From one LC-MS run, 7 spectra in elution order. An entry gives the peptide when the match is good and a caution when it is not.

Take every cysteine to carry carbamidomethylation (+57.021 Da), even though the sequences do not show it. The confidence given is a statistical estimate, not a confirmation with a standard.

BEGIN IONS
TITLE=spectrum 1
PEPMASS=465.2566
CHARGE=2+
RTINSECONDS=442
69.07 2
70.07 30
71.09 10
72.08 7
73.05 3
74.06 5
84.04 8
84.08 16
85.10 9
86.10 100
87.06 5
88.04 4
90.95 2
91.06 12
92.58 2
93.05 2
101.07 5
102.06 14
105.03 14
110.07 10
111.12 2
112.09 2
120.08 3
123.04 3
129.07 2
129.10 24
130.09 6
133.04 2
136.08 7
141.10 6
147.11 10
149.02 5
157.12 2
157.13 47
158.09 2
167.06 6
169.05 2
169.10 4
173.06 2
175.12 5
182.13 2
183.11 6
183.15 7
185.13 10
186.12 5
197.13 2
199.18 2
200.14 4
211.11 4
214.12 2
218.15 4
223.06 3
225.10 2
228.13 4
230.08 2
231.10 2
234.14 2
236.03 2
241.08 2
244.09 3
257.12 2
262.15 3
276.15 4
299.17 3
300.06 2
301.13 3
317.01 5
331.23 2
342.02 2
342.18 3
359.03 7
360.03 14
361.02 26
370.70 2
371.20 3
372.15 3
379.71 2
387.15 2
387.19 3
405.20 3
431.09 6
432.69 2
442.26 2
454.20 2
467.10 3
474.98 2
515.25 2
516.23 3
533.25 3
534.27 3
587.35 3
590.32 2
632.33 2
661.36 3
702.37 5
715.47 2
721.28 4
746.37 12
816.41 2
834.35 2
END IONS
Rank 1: LNDGAQIAK 90%
Modified residues: none | Molecular formula: C39H68N12O14 | Explained intensity: 34% | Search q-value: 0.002 | Protein match: Hyaluronan and proteoglycan link protein 1 (HAPLN1, P10915) | Residues: 280-288 | Cleavage: one end was not made by the enzyme | Residues whose order the peaks leave open: L1-N2, G4-Q6
Peak annotations: imm(L/I) (86.10), y1-H2O+ (129.10), imm(K-NH3) (84.08), y1+ (147.11), imm(Q-NH3) (84.04), y1-NH3+ (130.09), imm(N) (87.06), imm(Q) (101.07), y7+ (702.37), imm(D) (88.04), b2-NH3+ (211.11), y2+ (218.15), a2+ (200.14), b2+ (228.13), y6+ (587.35), int DGAQ (372.15), int DGA (244.09), int GAQ (257.12), y4-NH3+ (442.26), b5-NH3+ (454.20), y3+ (331.23)

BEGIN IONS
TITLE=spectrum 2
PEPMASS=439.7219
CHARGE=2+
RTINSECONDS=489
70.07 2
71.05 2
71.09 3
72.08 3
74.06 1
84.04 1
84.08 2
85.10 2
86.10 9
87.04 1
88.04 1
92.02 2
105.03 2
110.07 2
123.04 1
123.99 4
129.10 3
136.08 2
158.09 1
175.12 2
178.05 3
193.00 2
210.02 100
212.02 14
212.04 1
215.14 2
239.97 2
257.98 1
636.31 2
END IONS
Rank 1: LESNPYR 30%
Peak annotations: imm(L/I) (86.10), y1+ (175.12), imm(P) (70.07), a2+ (215.14), y5+ (636.31), imm(Y) (136.08), imm(E-H2O) (84.04), y1-NH3+ (158.09)

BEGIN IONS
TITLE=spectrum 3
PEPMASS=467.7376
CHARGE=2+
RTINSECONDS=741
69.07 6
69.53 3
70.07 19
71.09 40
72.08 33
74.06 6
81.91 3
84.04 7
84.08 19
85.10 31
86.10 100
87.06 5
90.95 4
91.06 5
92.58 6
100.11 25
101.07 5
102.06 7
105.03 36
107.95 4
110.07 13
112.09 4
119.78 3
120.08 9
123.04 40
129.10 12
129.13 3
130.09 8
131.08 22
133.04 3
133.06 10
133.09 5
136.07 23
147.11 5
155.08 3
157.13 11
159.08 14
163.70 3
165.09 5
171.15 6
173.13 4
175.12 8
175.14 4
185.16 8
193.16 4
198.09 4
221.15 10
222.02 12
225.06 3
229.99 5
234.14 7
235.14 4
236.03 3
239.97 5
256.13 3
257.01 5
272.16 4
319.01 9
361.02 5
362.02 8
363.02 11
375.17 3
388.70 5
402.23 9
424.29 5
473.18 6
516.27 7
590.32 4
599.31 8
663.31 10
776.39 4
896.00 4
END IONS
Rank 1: SAIM[+15.9949]NPASK 85%
Modified residues: oxidation on M4 | Molecular formula: C38H67N11O14S | Explained intensity: 34% | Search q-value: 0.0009 | Cleavage: one end was not made by the enzyme | Residues whose order the peaks leave open: S1-A2, P6-A7
Peak annotations: imm(L/I) (86.10), a2+ (131.08), imm(K-NH3) (84.08), imm(P) (70.07), b2+ (159.08), y1-H2O+ (129.10), y6+ (663.31), y4+ (402.23), y6-CH4SO+ (599.31), y1-NH3+ (130.09), y5+ (516.27), y2+ (234.14), y7++ (388.70), y1+ (147.11), imm(N) (87.06), b3+ (272.16), y7+ (776.39), int PAS (256.13)

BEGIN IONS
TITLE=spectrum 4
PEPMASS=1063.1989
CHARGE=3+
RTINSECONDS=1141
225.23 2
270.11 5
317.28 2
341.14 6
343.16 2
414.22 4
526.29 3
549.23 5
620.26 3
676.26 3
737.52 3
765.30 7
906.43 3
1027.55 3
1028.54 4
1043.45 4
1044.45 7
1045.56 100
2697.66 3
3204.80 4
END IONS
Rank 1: N[+0.9840]KDHGMLSAAASLGM[+15.9949]ILLWDVDGGLTQIDK as its M+1 isotope 40%
Peak annotations: y10+ (1045.56), b3-H2O+ (341.14), y10-NH3+ (1028.54), y10-H2O+ (1027.55), int DGGL (343.16)

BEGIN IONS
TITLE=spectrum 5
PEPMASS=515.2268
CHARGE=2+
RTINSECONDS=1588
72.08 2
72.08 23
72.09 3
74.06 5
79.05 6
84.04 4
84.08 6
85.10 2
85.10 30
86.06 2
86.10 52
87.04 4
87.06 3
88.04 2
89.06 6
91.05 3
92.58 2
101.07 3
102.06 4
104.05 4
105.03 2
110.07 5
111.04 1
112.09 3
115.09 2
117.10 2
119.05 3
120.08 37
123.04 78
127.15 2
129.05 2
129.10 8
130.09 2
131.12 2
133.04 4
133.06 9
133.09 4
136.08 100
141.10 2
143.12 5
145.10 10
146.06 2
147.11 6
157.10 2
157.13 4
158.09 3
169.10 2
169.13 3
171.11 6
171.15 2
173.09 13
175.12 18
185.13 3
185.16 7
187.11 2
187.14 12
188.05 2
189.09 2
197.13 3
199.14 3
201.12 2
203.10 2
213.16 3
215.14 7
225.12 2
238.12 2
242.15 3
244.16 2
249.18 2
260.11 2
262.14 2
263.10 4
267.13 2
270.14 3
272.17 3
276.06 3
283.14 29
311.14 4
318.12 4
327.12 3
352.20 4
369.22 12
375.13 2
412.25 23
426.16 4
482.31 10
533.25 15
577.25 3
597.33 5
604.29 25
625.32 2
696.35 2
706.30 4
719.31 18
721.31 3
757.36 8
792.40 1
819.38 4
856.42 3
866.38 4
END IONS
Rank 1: YFDAPTCR 95%
Modified residues: only the fixed ones | Molecular formula: C45H64N12O14S | Explained intensity: 36% | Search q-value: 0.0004 | Protein match: Synaptophysin (SYP, P08247) | Residues: 81-88 | Cleavage: one end was not made by the enzyme | Residues whose order the peaks leave open: P5-C7
Peak annotations: imm(Y) (136.08), imm(F) (120.08), a2+ (283.14), y5+ (604.29), y6+ (719.31), y1+ (175.12), y4+ (533.25), imm(T) (74.06), b3+ (426.16), y7+ (866.38), y2-NH3+ (318.12), b2+ (311.14), imm(C(cam)) (133.04), y1-NH3+ (158.09), int APT (270.14), imm(R-NH3) (112.09), imm(D) (88.04), y4++ (267.13)

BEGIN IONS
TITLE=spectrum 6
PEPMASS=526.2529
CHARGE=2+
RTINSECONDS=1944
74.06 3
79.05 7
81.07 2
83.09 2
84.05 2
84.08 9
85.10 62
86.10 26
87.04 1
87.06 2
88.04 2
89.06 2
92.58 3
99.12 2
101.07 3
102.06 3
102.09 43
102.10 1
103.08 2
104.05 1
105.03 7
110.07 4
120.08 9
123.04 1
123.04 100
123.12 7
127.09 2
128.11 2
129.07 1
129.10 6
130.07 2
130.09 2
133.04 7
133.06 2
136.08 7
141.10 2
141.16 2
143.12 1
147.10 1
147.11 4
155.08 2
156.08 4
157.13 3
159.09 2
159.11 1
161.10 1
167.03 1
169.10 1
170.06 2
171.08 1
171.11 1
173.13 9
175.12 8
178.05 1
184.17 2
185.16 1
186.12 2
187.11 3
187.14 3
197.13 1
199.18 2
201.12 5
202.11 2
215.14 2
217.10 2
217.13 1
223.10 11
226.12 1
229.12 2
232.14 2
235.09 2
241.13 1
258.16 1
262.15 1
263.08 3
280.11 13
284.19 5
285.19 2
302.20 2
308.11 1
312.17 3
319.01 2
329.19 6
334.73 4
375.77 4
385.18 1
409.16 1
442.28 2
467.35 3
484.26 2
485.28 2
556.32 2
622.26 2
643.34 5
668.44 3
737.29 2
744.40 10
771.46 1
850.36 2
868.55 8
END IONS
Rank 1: CFTSNLPGR 90%
Modified residues: only the fixed ones | Molecular formula: C44H70N14O14S | Explained intensity: 19% | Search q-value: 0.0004 | Protein match: Hyaluronan and proteoglycan link protein 4 (HAPLN4, Q86UW8) | Residues: 266-274 | Cleavage: one end was not made by the enzyme | Residues whose order the peaks leave open: C1-F2
Peak annotations: imm(L/I) (86.10), a2+ (280.11), y7+ (744.40), imm(F) (120.08), y1+ (175.12), a1+ (133.04), y3+ (329.19), y6+ (643.34), imm(T) (74.06), y3-NH3+ (312.17), y5+ (556.32), y4+ (442.28), y2+ (232.14), imm(N) (87.06), b2+ (308.11), b3+ (409.16)

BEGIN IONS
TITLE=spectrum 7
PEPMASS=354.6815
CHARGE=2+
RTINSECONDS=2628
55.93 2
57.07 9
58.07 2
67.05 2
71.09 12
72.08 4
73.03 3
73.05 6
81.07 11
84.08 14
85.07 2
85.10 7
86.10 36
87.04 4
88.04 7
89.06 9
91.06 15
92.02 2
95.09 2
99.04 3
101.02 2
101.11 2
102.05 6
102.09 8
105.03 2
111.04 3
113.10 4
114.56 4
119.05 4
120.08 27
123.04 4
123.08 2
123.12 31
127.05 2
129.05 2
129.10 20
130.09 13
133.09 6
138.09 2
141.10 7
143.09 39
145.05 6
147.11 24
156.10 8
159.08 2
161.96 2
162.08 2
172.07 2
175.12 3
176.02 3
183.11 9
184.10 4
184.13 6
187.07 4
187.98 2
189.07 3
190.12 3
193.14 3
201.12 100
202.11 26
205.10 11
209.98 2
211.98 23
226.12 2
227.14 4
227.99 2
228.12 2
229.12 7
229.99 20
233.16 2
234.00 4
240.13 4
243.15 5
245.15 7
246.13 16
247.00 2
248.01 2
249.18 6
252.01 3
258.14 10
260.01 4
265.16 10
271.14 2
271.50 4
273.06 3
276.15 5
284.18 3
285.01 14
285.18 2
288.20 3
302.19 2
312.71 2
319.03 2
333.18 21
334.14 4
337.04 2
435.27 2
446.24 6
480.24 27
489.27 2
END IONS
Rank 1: SIGGEVF 55%
Peak annotations: b2+ (201.12), imm(L/I) (86.10), imm(F) (120.08), y2+ (265.16), b3+ (258.14), b2-H2O+ (183.11), imm(E) (102.05), imm(V) (72.08), b3-H2O+ (240.13)

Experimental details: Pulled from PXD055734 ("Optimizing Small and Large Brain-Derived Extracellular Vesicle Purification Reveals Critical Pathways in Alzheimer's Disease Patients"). Origin (species): Homo sapiens. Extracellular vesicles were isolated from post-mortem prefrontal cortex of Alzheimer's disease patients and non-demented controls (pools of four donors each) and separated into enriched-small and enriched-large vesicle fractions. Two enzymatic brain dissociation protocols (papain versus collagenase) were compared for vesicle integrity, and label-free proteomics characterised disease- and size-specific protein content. Sample conditions: material: brain-derived extracellular vesicles (prefrontal cortex, post-mortem); clinical group: non-demented control; extract: enriched-small extracellular vesicles; brain dissociation enzyme: collagenase. Proteins were proteolysed with trypsin. Mass spectrometer: Q Exactive. Fragmentation method: HCD.